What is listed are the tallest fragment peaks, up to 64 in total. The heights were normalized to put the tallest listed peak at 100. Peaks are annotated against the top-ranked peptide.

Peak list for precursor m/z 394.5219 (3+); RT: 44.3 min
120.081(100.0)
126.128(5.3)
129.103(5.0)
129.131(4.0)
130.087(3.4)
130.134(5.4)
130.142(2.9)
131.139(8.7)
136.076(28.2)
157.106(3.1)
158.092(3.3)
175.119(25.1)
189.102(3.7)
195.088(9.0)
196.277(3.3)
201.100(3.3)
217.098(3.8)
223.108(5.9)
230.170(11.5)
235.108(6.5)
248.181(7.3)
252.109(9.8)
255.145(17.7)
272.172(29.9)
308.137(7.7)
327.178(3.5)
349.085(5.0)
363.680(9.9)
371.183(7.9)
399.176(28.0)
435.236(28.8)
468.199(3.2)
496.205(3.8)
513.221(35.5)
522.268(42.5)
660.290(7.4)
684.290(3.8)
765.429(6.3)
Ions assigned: y1 +R at 175.119; y2 +P at 272.172; y3 +Y at 435.236; y4 +S at 522.268; b2 +HG at 195.088; b3 +G at 252.109; b4 +F at 399.176; b5 +N at 513.221; b6 +F at 660.290; y1-NH3 at 158.092; y2-NH3 at 255.145; a4 at 371.183; int FS-H2O at 217.098; int FS at 235.108; Imm-F at 120.081; Imm-Y at 136.076
Best hit: HGGFNFSYPR 0.99
Theoretical neutral mass: 1180.5414 Da
Explained intensity: 77%
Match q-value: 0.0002
Source protein: DNA, SC102 (AO090102000079, Q2UB76)
Location: 449-458
Neutral mass: 1180.544 Da
Order not shown by the fragments: H1-G2

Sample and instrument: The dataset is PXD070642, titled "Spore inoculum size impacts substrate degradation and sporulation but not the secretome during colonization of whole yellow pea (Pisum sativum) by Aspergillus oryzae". Organisms in this study: Lathyrus oleraceus and Aspergillus oryzae RIB40. Experimental condition: material: aqueous extract of colonized pea; time: 7 days; medium: whole yellow pea (solid-state fermentation). Proteolysis was carried out with trypsin. Instrument for these spectra: Orbitrap Exploris 480.